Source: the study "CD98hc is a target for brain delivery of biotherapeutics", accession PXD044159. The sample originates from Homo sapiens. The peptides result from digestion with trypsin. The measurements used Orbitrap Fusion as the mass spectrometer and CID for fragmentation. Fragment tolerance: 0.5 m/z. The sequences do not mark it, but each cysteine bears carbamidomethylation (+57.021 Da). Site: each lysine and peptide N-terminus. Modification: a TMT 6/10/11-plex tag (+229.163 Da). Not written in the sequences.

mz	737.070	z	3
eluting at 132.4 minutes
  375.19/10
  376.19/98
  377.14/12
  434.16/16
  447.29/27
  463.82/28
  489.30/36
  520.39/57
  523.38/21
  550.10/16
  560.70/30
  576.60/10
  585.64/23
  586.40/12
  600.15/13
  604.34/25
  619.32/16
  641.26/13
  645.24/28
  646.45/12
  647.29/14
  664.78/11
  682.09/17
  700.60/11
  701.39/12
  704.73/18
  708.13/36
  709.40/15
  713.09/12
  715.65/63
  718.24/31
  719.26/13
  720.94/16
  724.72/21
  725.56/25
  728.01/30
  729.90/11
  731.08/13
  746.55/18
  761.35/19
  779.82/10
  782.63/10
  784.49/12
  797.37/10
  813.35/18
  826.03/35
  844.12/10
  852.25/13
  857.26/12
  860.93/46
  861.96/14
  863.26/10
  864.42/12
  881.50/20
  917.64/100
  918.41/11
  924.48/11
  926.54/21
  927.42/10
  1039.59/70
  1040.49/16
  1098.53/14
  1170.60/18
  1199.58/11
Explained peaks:
  376.19 y1 +K
  489.30 y2 +L
  604.34 y3 +D
  718.24 y4 +N
  881.50 y5 +Y
  1170.60 y7 +CE
  926.54 b6
  1039.59 b7 +I
  520.39 b7^2
  1199.58 b8 +C
  664.78 b9^2 +E
  746.55 b10^2 +Y
  860.93 b12^2 +ND
  917.64 b13^2 +L
  701.39 y4-NH3
  864.42 y5-NH3
  813.35 b5 or y11^2
  731.08 prec-H2O^3
  377.14 y1 M+1
  719.26 y4 M+1
  927.42 b6 M+1
  1040.49 b7 M+1
Peptide matches: {"VQQVELICEYNDLK": "99%"}
Modified residues: only the fixed ones | Cleavages seen: 8 of 13